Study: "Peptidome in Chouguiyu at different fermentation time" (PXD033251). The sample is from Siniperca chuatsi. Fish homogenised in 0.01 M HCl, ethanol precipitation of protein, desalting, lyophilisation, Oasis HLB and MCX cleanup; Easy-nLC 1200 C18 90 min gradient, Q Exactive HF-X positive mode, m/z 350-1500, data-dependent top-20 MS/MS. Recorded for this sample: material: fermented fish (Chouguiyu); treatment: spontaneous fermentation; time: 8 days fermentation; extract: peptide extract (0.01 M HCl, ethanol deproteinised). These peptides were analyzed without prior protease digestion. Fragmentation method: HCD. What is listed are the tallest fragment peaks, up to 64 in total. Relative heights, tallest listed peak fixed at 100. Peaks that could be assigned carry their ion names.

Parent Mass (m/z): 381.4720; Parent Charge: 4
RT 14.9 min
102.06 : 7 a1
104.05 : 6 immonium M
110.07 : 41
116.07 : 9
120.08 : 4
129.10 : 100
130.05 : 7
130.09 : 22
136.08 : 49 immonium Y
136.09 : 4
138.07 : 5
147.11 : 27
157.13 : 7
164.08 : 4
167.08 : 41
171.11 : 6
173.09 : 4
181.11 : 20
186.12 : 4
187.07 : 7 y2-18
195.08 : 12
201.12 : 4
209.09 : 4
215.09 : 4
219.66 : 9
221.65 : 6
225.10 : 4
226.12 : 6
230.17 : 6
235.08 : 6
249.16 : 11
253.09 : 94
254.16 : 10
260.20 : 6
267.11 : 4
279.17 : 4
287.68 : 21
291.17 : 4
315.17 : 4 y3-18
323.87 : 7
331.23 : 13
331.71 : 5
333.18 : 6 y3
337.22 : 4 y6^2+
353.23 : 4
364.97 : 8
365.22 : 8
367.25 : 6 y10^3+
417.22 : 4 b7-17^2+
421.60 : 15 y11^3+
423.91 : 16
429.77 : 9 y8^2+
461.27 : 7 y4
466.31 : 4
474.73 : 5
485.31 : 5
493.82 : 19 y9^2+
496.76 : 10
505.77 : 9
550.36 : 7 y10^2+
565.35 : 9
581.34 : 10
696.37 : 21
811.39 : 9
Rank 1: EMYLKGKLVKKEG
Confidence: firm, 99%
Mods: none
Theoretical neutral mass: 1521.8589 Da
Intensity explained: 18%
Bond coverage: 7 of 12
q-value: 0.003
Precursor neutral mass: 1521.859 Da
Residues whose order the peaks leave open: E1-M2, G6-K7, L8-V9, K11-G13